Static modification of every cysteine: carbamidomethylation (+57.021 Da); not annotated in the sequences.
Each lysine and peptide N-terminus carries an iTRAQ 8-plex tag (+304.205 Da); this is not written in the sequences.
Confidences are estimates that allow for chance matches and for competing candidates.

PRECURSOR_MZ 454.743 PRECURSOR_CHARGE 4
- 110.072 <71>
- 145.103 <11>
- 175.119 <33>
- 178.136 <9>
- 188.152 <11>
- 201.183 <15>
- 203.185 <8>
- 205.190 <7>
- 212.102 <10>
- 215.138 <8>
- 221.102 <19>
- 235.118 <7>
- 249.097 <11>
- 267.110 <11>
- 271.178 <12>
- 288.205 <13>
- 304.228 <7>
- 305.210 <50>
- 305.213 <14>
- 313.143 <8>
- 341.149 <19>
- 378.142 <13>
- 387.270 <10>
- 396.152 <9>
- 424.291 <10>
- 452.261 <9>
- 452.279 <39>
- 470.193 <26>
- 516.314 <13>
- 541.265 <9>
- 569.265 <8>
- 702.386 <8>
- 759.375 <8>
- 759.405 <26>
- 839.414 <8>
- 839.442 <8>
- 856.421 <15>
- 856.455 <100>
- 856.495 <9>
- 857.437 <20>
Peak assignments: 856.455: y8 | 110.072: imm. H | 452.279: b1 | 175.119: y1 | 759.405: y7 | 341.149: int PGGE | 305.213: tag ion | 378.142: int EEH-H2O | 288.205: y2 | 516.314: y4 | 271.178: y2-NH3 | 249.097: int EH-H2O | 267.110: int EH | 387.270: y3 | 212.102: int PGG | 424.291: a1 | 396.152: int EEH | 702.386: y6 | 839.414: y8-NH3 | 235.118: int HP
Proposed peptides:
- FLEEHPGGEEVLR [99%]
Theoretical neutral mass: 1814.9470 Da | Explained intensity: 62% | Bond coverage: 8 of 12 | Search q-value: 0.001 | Organism: Felis catus | Observed mass: 1814.943 Da

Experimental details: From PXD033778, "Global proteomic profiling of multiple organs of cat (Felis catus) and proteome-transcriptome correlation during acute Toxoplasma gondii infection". The sample comes from Felis catus. Sample conditions: time: 7 days post-infection. Proteins were cut into peptides with trypsin. Run on TripleTOF 5600.